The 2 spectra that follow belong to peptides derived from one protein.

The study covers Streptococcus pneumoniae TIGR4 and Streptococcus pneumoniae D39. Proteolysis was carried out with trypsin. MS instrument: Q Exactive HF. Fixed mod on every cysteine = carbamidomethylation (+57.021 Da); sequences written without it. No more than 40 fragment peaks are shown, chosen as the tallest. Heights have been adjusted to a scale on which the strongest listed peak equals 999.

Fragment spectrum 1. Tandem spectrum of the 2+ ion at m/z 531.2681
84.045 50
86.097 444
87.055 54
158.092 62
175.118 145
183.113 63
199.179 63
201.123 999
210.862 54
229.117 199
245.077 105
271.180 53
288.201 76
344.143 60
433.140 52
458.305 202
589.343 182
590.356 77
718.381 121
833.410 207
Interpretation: DLDEMGIIR
ID confidence: confident, 99%
Annotation:
y1+ 175.12
y2+ 288.20
y4+ 458.31
y5+ 589.34
y6+ 718.38
y7+ 833.41
b2+ 229.12
b3+ 344.14
y1-NH3+ 158.09
y2-NH3+ 271.18
a2+ 201.12
internal DE 245.08
immonium E-H2O 84.05
immonium L/I 86.10

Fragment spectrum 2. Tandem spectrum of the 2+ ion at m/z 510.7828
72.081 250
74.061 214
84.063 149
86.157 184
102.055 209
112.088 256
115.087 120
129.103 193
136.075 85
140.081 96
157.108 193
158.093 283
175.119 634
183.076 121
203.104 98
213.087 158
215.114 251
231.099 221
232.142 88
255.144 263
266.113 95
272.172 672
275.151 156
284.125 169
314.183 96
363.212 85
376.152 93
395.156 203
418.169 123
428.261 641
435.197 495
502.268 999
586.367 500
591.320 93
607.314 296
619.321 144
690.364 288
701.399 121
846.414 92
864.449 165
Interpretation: RYDLAAVGR
ID confidence: confident, 99%
Annotation:
y1+ 175.12
y2+ 232.14
y6+ 586.37
y7+ 701.40
y8+ 864.45
b3+ 435.20
b5+ 619.32
b6+ 690.36
y1-H2O+ 157.11
y1-NH3+ 158.09
y2-NH3+ 215.11
y3-NH3+ 314.18
b3-NH3+ 418.17
parent-NH3++ 502.27
immonium V 72.08
immonium R-NH3 112.09
immonium Y 136.08

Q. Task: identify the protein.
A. DNA-directed RNA polymerase subunit beta (rpoB, Q04IK6, Streptococcus pneumoniae).

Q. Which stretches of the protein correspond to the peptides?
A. RYDLAAVGR (269-277), DLDEMGIIR (819-827).

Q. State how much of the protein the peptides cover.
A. A total of 18 of 1203 residues (1%).